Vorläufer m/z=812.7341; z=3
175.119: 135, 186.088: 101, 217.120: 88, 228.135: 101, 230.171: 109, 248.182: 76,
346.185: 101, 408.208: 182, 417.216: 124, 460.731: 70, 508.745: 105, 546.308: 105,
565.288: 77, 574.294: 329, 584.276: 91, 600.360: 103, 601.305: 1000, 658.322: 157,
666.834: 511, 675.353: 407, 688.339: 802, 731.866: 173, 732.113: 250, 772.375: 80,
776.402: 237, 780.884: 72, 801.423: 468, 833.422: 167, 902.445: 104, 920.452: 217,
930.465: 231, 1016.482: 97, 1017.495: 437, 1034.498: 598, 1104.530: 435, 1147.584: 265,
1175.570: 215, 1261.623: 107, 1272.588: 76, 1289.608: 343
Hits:
  [TMT6plex]-SAGTETGSNINASSELSPSAGNR - 0.99
Elemental formula: C94[13C]4H163N30[15N]O41
Monoisotopic mass: 2435.1727 Da
Error: +3.2 ppm
Share of listed intensity explained: 76%
Bonds covered: 17 of 22
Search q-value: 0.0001
Taxon: Rattus norvegicus
Order not shown by the fragments: S1-T4, P18-S19, G21-N22
Explained peaks: 601.305 (y6), 688.339 (y7), 1034.498 (b9), 801.423 (y8), 1017.495 (y10), 1104.530 (y11), 675.353 (b5), 1289.608 (y13), 1147.584 (b10), 776.402 (b6), 930.465 (y9), 920.452 (b8), 1175.570 (y12), 833.422 (b7), 175.119 (y1), 417.216 (y4), 230.171 (whole tag), 1261.623 (b11), 546.308 (b4), 902.445 (b8-H2O), 346.185 (y3), 228.135 (int. NI), 186.088 (int. NA), 1016.482 (b9-H2O), 584.276 (y6-NH3), 1272.588 (y13-NH3)

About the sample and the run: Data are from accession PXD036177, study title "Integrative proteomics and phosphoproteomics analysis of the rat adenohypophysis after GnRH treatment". The biological source of the sample is Rattus norvegicus. Digestion enzyme: trypsin. MS2 spectra: HCD, acquired on Q Exactive HF.